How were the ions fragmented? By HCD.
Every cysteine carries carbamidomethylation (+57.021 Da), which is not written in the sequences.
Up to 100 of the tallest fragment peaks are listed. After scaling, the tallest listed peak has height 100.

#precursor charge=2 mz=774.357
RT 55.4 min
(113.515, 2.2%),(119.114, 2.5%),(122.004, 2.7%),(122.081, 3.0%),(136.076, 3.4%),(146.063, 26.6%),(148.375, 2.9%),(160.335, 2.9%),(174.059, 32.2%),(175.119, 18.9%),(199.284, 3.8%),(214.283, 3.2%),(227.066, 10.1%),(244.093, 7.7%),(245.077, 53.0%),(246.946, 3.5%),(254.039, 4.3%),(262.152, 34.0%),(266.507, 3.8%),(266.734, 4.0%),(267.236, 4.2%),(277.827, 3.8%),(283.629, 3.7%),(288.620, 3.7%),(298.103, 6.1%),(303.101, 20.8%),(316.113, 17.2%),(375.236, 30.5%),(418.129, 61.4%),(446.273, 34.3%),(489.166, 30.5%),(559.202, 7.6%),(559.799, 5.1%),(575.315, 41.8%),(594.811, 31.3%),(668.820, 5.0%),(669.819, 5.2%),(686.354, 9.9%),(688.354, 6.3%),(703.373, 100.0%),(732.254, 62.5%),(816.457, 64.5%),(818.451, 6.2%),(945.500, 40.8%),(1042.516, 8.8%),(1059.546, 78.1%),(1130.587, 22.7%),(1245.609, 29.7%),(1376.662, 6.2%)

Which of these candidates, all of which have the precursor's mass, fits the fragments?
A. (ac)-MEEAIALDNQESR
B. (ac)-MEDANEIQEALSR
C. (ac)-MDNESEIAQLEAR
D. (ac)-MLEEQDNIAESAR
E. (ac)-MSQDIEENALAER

Answer: B
b and y ions matched in the spectrum: 5 for A, 16 for B, 2 for C, 2 for D and 2 for E.

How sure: 0.99
Identified fragments: a1 (146.063) | b1 (174.059) | y1 (175.119) | internal ED-H2O (227.066) | internal NE (244.093) | internal ED (245.077) | y2 (262.152) | internal EDA-H2O (298.103) | b2 (303.101) | internal EDA (316.113) | y3 (375.236) | b3 (418.129) | y4 (446.273) | b4 (489.166) | y5 (575.315) | y6-NH3 (686.354) | y6 (703.373) | b6 (732.254) | y7 (816.457) | y8 (945.500) | y9-NH3 (1042.516) | y9 (1059.546) | y10 (1130.587) | y11 (1245.609)